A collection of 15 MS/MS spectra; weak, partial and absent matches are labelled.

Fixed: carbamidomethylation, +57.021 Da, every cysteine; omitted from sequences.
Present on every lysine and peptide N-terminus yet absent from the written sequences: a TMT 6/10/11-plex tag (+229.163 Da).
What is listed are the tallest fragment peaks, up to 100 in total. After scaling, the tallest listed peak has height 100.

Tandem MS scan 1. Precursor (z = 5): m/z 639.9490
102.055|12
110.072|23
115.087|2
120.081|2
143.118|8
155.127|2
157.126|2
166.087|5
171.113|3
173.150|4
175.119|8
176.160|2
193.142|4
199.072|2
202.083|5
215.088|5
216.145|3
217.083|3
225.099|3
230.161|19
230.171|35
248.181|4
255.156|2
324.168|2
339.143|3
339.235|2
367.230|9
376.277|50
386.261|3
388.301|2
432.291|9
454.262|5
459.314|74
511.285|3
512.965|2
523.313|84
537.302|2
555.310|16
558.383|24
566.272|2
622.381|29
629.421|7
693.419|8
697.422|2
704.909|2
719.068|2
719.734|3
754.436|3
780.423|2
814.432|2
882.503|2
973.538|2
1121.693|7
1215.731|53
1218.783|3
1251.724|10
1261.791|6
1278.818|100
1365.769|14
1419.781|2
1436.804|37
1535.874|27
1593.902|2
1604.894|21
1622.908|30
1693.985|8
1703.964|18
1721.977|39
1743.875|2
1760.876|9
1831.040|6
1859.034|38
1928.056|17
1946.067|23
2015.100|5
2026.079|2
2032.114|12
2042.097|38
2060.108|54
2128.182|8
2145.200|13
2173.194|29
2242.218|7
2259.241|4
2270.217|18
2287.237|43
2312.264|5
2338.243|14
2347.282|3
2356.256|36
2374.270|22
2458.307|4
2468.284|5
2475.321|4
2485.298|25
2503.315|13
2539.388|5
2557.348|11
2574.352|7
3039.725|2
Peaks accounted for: y1 (376.277), y2 (523.313), y3 (622.381), y4 (693.419), b1 (367.230), b2 (454.262), b3 (555.310), b5 (780.423), b7 (1251.724), b8 (1365.769), b9 (1436.804), b10 (1535.874), b11 (1622.908), b12 (1721.977), b13 (1859.034), b14 (1946.067), b14++ (973.538), b15 (2060.108), b16 (2173.194), b17 (2287.237), b18 (2374.270), b19 (2503.315), b20 (2574.352), y2-CH4SO (459.314), y3-CH4SO (558.383), y4-CH4SO (629.421), b3-H2O (537.302), b9-NH3 (1419.781), b11-H2O (1604.894), b12-H2O (1703.964), b14-H2O (1928.056), b15-H2O (2042.097), b17-NH3 (2270.217), b18-H2O (2356.256), b19-H2O (2485.298), a1 (339.235), a12 (1693.985), a13 (1831.040), a15 (2032.114), a16 (2145.200), a17 (2259.241), a19 (2475.321), int(AV-CO) (143.118), int(AV) (171.113), int(SE-H2O) (199.072), int(SN) (202.083), int(SE) (217.083), int(HS) (225.099), int(SVH) (324.168), int(HSN) (339.143), int(PQNK) (697.422), int(PQNKNA) (882.503), immonium E (102.055), immonium H (110.072), intact tag (230.171)
Rank 1: HSTPQNKNAVSVHSNLNSEAVM(+15.99)K
Chance of being right: 99%
Could also be: -
Share of listed intensity explained: 75%
Neutral mass: 3194.709 Da

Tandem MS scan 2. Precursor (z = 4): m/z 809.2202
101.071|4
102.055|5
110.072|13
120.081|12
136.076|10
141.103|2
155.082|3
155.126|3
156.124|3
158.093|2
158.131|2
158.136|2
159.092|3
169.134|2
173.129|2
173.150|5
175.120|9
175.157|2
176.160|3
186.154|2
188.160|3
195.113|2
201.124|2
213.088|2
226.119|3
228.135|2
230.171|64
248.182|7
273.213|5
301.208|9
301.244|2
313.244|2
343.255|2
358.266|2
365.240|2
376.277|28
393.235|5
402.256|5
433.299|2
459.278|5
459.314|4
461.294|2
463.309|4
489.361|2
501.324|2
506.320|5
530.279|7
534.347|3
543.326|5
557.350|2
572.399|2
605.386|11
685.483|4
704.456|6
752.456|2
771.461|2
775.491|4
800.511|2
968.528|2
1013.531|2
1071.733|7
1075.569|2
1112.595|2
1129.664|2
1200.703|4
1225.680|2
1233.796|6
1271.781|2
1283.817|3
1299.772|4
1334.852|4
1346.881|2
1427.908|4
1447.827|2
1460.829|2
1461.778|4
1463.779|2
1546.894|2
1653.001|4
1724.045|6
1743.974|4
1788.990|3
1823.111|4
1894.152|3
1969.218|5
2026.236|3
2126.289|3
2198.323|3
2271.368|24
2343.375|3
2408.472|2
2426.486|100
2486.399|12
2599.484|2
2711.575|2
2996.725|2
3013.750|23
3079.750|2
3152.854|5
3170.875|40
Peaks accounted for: y1 (376.277), b1 (301.208), b3 (530.279), b6 (1129.664), b7 (1200.703), b8 (1299.772), b19 (2711.575), y1-H2O (358.266), y2-CH4SO (459.314), y3-CH4SO (572.399), y4-CH4SO (685.483), y5-CH4SO (800.511), y9-CH4SO (1427.908), a1 (273.213), a8 (1271.781), immonium Q (101.071), immonium E (102.055), intact tag (230.171)
Rank 1: ANDIEKAVQSLDKNGVDLLM(+15.99)K
Chance of being right: 80%
Could also be: -
Neutral mass: 3232.852 Da

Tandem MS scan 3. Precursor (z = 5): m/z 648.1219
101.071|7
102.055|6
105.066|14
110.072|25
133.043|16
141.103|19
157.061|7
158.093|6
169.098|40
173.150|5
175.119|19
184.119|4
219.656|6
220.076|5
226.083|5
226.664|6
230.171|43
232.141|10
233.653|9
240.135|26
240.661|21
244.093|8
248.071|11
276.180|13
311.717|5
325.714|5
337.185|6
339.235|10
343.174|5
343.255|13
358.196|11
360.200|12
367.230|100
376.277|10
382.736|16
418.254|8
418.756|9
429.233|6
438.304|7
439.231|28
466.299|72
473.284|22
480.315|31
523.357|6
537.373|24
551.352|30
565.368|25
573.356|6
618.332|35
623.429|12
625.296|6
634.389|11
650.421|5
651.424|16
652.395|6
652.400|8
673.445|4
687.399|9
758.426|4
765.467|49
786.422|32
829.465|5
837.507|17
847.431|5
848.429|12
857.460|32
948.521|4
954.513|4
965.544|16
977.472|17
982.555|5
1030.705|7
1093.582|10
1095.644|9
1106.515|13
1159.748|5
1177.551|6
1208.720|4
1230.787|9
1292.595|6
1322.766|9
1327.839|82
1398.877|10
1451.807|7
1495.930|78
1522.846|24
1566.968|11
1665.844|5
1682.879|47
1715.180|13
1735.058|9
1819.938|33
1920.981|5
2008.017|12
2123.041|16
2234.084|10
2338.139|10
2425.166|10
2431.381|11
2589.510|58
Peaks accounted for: y1 (175.119), y3 (439.231), y5 (625.296), y6 (982.555), y7 (1095.644), y8 (1208.720), y9 (1322.766), y10 (1451.807), y11 (1522.846), y12 (1682.879), y13 (1819.938), y14 (1920.981), y15 (2008.017), y16 (2123.041), y18 (2338.139), y19 (2425.166), b1 (367.230), b1++ (184.119), b2 (466.299), b2++ (233.653), b3 (565.368), b4 (652.400), y1-NH3 (158.093), y12-NH3 (1665.844), y17-NH3 (2234.084), b4-H2O (634.389), a1 (339.235), a2 (438.304), a3 (537.373), immonium Q (101.071), immonium E (102.055), immonium H (110.072), immonium C(cam) (133.043), intact tag (230.171)
Rank 1: HVVSCSSQDSTHCAENLLKADTYR
Chance of being right: 99%
Could also be: -
Share of listed intensity explained: 39%
Neutral mass: 3235.573 Da

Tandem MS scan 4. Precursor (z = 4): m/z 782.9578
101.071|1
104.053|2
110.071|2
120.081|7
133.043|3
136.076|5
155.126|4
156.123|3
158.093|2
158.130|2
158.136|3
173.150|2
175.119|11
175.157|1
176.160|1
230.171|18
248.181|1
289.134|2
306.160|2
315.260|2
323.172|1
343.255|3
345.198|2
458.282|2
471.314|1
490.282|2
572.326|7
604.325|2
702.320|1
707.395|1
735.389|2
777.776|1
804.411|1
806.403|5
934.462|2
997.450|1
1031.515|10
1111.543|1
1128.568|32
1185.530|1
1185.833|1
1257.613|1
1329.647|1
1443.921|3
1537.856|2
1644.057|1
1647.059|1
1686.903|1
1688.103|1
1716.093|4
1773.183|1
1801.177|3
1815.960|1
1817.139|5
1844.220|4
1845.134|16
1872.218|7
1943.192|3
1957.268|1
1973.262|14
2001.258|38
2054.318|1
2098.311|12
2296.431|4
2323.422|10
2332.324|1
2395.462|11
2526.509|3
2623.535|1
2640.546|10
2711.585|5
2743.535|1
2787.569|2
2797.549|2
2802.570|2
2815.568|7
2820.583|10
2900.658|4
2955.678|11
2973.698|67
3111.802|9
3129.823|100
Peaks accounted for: -
Rank 1: not identified
Neutral mass: 3127.802 Da

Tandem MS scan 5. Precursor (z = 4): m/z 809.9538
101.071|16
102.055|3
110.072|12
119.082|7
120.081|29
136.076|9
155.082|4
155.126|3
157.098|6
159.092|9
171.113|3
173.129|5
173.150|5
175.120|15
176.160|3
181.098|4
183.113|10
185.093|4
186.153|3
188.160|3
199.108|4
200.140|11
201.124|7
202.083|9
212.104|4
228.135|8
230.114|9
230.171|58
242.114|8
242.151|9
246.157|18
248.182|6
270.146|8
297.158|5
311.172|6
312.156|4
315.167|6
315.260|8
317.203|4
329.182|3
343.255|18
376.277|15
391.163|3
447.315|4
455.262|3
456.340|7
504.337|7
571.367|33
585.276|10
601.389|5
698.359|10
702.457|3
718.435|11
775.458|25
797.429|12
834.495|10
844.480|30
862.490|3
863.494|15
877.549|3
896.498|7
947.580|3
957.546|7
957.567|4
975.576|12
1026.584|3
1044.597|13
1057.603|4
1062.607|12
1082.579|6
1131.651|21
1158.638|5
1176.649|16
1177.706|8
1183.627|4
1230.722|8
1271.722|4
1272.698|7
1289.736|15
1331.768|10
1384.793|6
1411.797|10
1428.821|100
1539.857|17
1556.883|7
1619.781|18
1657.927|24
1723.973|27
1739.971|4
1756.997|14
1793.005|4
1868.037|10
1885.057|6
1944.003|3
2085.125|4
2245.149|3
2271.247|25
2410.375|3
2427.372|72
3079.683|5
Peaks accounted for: -
Rank 1: none found
Neutral mass: 3235.786 Da

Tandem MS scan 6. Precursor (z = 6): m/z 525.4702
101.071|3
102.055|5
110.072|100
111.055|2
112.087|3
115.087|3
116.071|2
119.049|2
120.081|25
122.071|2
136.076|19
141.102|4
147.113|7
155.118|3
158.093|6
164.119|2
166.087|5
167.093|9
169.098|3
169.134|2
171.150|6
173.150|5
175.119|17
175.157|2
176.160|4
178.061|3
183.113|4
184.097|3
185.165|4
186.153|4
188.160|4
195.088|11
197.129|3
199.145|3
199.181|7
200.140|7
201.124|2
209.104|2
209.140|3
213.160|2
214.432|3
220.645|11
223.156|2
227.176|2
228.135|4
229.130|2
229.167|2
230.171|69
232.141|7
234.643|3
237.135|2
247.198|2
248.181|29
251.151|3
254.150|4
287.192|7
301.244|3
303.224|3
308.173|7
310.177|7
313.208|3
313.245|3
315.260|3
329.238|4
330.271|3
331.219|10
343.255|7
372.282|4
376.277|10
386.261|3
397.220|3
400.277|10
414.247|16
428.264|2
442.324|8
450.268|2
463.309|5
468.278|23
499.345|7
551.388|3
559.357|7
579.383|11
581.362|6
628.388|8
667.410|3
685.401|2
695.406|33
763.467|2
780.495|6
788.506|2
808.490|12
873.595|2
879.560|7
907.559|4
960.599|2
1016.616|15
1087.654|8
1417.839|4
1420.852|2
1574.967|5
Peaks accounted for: -
Rank 1: unidentified
Neutral mass: 3146.778 Da

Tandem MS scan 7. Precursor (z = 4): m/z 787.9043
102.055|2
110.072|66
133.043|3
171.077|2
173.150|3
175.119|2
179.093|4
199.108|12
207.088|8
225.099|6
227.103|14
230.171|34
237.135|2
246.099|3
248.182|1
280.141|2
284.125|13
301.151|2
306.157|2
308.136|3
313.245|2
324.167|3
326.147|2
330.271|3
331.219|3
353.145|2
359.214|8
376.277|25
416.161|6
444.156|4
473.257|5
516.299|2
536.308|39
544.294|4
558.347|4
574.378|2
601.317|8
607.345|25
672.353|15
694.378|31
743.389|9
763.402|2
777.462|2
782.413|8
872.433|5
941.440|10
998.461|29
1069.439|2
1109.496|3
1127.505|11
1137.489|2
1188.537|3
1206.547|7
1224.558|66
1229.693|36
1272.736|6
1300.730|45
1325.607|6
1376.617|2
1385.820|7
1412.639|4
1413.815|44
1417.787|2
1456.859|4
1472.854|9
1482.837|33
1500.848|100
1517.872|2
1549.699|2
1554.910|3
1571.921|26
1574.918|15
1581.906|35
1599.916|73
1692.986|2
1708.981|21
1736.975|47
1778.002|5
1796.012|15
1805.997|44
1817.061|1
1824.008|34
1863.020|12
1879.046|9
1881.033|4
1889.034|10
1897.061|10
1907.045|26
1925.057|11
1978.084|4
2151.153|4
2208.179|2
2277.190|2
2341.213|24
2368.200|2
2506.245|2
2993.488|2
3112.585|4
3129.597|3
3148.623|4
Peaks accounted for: y1 (376.277), y2 (536.308), y3 (607.345), y4 (694.378), y6 (941.440), y7 (998.461), y8 (1127.505), y9 (1224.558), y10 (1325.607), y11 (1412.639), y12 (1549.699), y17 (2277.190), b1 (359.214), b2 (473.257), b3 (544.294), b4 (601.317), b5 (672.353), b6 (743.389), b7 (872.433), b8 (1229.693), b9 (1300.730), b10 (1413.815), b11 (1500.848), b12 (1599.916), b13 (1736.975), b14 (1824.008), b15 (1925.057), b17 (2151.153), b18 (2208.179), b19 (2368.200), y5-H2O (763.402), y8-H2O (1109.496), y9-H2O (1206.547), b11-H2O (1482.837), b12-H2O (1581.906), b14-H2O (1805.997), b15-H2O (1907.045), a1 (331.219), a3 (516.299), a9 (1272.736), a10 (1385.820), a11 (1472.854), a12 (1571.921), a13 (1708.981), a14 (1796.012), a15 (1897.061), parent (3148.623), int(TP) (199.108), int(HS-H2O) (207.088), int(HS) (225.099), int(PE) (227.103), int(VH) (237.135), int(PEG) (284.125), int(SVH-H2O) (306.157), int(HST-H2O) (308.136), int(SVH) (324.167), int(HST) (326.147), int(PEGC) (444.156), int(AEK) (558.347), immonium E (102.055), immonium H (110.072), immonium C(cam) (133.043), intact tag (230.171)
Rank 1: ENAGAAEKAISVHSTPEGCSSACK
Chance of being right: 99%
Could also be: -
Share of listed intensity explained: 88%
Neutral mass: 3147.588 Da

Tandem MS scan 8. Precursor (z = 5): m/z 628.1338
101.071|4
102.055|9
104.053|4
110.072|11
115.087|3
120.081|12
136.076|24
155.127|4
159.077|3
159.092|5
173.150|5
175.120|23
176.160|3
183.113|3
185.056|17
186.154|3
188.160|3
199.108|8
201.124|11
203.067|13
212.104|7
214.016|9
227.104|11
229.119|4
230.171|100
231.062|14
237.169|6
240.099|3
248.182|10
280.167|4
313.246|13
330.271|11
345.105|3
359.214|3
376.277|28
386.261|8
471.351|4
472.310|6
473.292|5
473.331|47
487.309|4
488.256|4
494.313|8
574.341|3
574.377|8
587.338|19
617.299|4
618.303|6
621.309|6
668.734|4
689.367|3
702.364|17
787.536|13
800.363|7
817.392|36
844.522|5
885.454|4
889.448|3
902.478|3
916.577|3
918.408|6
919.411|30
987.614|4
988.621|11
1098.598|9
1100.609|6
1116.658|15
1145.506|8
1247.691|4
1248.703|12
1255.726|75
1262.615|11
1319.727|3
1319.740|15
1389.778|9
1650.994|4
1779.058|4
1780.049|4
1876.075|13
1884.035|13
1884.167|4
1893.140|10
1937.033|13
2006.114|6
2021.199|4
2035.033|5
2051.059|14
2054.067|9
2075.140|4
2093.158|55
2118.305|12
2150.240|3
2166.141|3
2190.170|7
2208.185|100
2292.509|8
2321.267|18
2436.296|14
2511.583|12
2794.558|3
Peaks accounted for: -
Rank 1: no confident match
Neutral mass: 3135.633 Da

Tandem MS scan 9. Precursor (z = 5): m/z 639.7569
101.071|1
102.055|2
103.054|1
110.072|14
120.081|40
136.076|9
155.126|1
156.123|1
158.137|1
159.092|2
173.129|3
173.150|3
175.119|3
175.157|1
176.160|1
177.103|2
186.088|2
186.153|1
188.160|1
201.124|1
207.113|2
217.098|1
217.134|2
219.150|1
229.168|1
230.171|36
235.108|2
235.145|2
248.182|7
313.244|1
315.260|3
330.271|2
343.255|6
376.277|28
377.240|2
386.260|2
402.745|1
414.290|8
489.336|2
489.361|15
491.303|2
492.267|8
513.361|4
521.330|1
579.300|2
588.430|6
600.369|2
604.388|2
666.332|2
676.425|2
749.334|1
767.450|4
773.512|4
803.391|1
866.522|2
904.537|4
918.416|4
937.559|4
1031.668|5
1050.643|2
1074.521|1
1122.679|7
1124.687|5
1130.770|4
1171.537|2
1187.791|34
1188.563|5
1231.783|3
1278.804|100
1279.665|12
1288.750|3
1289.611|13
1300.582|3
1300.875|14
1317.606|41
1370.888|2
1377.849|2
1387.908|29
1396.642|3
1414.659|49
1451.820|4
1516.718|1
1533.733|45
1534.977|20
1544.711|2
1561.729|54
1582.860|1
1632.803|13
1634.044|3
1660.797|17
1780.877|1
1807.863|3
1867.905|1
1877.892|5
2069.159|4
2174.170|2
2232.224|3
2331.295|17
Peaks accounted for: y1 (376.277), y2 (489.361), y3 (588.430), y5 (773.512), y6 (1130.770), y7 (1187.791), y8 (1300.875), y9 (1387.908), y10 (1534.977), y11 (1634.044), b1 (377.240), b2 (492.267), b3 (579.300), b4 (666.332), b5 (803.391), b6 (918.416), b7 (1074.521), b8 (1188.563), b9 (1317.606), b10 (1414.659), b11 (1561.729), b12 (1660.797), b13 (1807.863), y9-NH3 (1370.888), b8-NH3 (1171.537), b9-NH3 (1300.582), b10-H2O (1396.642), b11-NH3 (1544.711), a9 (1289.611), a11 (1533.733), a12 (1632.803), int(SL-CO) (173.129), int(GQ) (186.088), int(SL) (201.124), int(FS-CO) (207.113), int(FS-H2O) (217.098), int(FS) (235.108), int(GKGQ) (600.369), immonium Q (101.071), immonium E (102.055), immonium H (110.072), immonium F (120.081), intact tag (230.171)
Rank 1: FDSSHDRNEPFVFSLGKGQVIK
Chance of being right: 99%
Could also be: -
Share of listed intensity explained: 66%
Neutral mass: 3193.748 Da

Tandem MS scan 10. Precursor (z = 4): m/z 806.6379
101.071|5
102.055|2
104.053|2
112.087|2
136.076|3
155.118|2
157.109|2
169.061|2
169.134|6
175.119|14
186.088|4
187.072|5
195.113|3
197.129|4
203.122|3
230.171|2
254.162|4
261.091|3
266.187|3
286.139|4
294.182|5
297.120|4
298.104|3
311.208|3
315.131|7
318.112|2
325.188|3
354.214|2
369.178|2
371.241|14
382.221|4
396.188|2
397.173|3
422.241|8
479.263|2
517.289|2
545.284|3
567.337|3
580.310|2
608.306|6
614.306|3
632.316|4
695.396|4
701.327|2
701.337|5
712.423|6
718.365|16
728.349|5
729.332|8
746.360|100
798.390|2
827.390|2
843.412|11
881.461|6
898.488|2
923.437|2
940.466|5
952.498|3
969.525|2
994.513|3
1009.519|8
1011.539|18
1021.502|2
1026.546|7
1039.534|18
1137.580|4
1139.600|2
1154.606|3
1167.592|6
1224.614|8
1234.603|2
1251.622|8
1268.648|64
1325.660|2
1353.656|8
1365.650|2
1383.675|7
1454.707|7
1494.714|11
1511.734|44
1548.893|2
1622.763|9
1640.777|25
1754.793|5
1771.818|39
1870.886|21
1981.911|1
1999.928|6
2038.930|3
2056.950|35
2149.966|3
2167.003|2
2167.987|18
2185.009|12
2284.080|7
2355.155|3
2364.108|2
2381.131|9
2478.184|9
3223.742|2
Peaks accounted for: -
Rank 1: not identified
Neutral mass: 3222.522 Da

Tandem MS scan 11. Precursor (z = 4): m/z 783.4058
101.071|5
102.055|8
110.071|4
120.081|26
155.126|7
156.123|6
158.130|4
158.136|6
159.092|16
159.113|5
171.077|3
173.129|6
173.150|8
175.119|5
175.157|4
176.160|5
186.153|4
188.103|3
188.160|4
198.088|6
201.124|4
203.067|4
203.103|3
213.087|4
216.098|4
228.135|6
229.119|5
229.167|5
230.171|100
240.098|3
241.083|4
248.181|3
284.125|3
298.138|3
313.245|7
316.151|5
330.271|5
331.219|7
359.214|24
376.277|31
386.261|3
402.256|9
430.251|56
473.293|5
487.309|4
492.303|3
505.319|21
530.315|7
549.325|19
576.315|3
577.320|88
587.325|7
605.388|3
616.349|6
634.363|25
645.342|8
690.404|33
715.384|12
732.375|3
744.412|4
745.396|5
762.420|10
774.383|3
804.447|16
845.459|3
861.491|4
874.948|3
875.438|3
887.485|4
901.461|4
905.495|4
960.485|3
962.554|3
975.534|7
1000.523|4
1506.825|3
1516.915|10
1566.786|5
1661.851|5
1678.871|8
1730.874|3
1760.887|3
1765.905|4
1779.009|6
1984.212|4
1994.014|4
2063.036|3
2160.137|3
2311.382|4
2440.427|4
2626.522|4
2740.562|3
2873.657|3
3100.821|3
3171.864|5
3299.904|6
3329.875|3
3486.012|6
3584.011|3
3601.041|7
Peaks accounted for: y1 (175.119), y12 (1760.887), b1 (359.214), b3 (587.325), b4 (715.384), b5 (901.461), b6 (1000.523), a1 (331.219), immonium Q (101.071), immonium E (102.055), immonium W (159.092), intact tag (230.171)
Rank 1: ELDQWVEQLNECKQLNENQVR
Chance of being right: 90%
Could also be: -
Share of listed intensity explained: 22%
Neutral mass: 3129.594 Da

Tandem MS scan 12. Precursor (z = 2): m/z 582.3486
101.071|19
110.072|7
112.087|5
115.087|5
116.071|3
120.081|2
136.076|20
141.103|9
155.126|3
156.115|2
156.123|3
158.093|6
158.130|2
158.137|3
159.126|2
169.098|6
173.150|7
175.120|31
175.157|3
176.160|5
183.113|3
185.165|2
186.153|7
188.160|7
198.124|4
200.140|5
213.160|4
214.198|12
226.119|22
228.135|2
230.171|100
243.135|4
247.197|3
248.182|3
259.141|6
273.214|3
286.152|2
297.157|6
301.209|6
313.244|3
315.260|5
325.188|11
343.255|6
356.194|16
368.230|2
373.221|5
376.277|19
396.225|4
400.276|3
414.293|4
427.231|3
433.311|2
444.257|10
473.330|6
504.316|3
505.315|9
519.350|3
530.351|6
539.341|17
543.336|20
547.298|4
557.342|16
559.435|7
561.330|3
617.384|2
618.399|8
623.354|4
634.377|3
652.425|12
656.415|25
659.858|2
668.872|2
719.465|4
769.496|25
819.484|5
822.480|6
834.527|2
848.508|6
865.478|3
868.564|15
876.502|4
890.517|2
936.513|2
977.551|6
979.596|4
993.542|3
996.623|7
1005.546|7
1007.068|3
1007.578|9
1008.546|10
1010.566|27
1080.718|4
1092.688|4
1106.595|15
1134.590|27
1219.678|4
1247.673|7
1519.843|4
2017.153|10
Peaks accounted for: -
Rank 1: unassigned
Neutral mass: 1162.683 Da

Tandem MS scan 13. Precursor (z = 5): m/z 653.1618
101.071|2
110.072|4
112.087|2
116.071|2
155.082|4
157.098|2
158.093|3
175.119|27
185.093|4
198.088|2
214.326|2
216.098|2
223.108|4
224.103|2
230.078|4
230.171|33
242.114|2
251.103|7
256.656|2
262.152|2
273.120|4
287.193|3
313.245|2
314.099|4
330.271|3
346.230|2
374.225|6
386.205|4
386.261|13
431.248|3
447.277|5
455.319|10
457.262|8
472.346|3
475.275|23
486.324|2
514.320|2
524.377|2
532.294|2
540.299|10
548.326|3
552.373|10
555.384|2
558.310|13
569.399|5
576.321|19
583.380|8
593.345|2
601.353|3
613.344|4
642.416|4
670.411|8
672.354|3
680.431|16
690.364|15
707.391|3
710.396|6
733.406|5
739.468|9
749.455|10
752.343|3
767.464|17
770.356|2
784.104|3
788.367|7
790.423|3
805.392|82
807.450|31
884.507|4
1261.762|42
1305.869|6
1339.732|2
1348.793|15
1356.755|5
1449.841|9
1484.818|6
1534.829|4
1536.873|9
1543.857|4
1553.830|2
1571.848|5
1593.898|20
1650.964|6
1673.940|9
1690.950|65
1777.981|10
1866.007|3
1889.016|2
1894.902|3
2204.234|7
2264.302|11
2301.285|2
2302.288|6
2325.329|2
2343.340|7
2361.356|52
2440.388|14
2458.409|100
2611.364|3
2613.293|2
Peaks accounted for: y1 (175.119), y2 (262.152), y5 (613.344), y6 (710.396), y7 (807.450), y9 (1261.762), y10 (1348.793), y11 (1449.841), y12 (1536.873), y13 (1593.898), y14 (1690.950), y15 (1777.981), b1 (287.193), b2 (374.225), b3 (475.275), b4 (576.321), b5 (690.364), b6 (805.392), b9 (1356.755), b10 (1484.818), b11 (1571.848), y1-NH3 (158.093), y7-NH3 (790.423), y16-NH3 (1889.016), y18-NH3 (2343.340), y19-NH3 (2440.388), b3-H2O (457.262), b4-H2O (558.310), b5-H2O (672.354), b6-NH3 (788.367), b9-NH3 (1339.732), b11-H2O (1553.830), a2 (346.230), a3 (447.277), a4 (548.326), a11 (1543.857), int(PG) (155.082), int(SP-CO) (157.098), int(SP) (185.093), int(TN-H2O) (198.088), int(TN) (216.098), int(SPG-H2O) (224.103), int(ND) (230.078), int(SPG) (242.114), int(PK) (455.319), int(KQ) (486.324), int(PPK) (552.373), int(PKQ) (583.380), int(PKQS) (670.411), int(PPKQ) (680.431), int(PPKQS) (767.464), immonium Q (101.071), immonium H (110.072), immonium R-NH3 (112.087), intact tag (230.171)
Rank 1: GSTTNDPPKQSPGSTSPKPPHTLSR
Chance of being right: 99%
Could also be: -
Share of listed intensity explained: 65%
Neutral mass: 3260.773 Da

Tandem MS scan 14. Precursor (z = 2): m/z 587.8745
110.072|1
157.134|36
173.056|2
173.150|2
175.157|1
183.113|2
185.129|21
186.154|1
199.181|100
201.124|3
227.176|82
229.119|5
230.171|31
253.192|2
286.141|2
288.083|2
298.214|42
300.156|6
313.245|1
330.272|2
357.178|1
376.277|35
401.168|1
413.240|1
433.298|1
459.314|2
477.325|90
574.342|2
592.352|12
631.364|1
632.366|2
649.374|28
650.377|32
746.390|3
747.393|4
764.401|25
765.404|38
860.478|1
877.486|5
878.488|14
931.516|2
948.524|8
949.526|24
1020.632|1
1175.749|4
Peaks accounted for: -
Rank 1: no peptide assigned
Neutral mass: 1173.734 Da

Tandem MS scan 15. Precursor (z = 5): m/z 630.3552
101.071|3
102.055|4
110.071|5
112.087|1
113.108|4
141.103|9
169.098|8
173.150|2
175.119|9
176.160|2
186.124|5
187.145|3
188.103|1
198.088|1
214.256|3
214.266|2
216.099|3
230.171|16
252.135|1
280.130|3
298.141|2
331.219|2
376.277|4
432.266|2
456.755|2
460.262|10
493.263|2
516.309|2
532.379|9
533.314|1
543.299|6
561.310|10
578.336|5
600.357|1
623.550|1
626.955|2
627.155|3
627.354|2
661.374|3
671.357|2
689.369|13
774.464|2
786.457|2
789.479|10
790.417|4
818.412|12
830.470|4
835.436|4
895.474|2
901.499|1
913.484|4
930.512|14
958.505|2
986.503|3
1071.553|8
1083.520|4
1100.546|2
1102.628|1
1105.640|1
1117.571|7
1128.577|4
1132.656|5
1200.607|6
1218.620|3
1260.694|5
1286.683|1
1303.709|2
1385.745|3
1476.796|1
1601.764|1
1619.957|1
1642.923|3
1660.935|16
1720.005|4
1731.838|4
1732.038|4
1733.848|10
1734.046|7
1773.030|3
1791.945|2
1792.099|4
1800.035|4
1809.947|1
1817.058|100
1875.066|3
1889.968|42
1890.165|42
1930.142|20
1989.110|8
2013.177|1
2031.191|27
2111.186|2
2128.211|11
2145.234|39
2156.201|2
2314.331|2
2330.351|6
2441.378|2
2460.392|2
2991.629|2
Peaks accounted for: -
Rank 1: none found
Neutral mass: 3146.740 Da

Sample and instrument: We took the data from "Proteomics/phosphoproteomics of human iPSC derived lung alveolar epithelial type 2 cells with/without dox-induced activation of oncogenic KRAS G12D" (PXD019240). organism=Homo sapiens. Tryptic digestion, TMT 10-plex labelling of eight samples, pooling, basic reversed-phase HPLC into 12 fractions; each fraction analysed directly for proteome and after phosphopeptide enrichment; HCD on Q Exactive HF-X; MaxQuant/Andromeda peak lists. Digest: trypsin. What were the spectra measured on? Q Exactive HF-X. Where isotope peaks gave a fragment's charge, it was converted to its singly charged m/z.